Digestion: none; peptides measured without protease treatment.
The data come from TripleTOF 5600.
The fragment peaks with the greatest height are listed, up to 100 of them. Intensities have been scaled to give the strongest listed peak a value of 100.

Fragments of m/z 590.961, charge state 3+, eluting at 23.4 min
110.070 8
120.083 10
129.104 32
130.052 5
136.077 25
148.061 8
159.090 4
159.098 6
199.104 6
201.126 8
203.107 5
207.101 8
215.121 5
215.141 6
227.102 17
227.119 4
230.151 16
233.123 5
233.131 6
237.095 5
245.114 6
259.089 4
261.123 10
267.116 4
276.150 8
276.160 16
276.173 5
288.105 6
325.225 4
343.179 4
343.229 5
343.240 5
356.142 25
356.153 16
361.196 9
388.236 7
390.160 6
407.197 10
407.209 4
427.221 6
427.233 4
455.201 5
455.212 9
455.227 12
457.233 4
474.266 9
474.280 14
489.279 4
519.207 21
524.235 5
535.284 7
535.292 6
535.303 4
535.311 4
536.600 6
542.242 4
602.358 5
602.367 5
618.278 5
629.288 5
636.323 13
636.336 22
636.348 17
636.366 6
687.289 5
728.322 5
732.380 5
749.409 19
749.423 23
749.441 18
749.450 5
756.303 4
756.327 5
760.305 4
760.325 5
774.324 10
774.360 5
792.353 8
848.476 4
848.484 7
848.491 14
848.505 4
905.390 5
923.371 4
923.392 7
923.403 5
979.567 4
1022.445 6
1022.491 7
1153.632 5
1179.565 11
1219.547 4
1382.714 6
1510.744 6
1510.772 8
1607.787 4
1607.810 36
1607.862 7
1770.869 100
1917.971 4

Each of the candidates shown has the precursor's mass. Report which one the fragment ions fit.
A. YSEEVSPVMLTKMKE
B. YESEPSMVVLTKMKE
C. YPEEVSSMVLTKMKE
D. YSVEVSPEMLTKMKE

YPEEVSSMVLTKMKE, candidate C.

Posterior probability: 99%
Annotation:
  130.052 y1-H2O
  136.077 Y immonium
  148.061 y1
  233.131 a2
  261.123 b2
  276.160 y2
  325.225 int. LTK-H2O
  343.179 int. TKM-H2O
  343.240 int. LTK
  356.142 int. PEE
  361.196 int. TKM
  388.236 int. KMK
  390.160 b3
  407.197 y3
  455.212 int. PEEV
  474.280 int. LTKM
  489.279 int. TKMK
  519.207 b4
  535.292 y4
  536.600 y14 3+
  542.242 int. PEEVS
  618.278 b5
  629.288 int. PEEVSS
  636.336 y5
  687.289 b6-H2O
  732.380 y6-NH3
  749.423 y6
  774.324 b7-H2O
  792.353 b7
  848.491 y7
  905.390 b8-H2O
  923.392 b8
  1022.445 b9
  1153.632 y10
  1510.744 y13
  1607.810 y14
  1770.869 precursor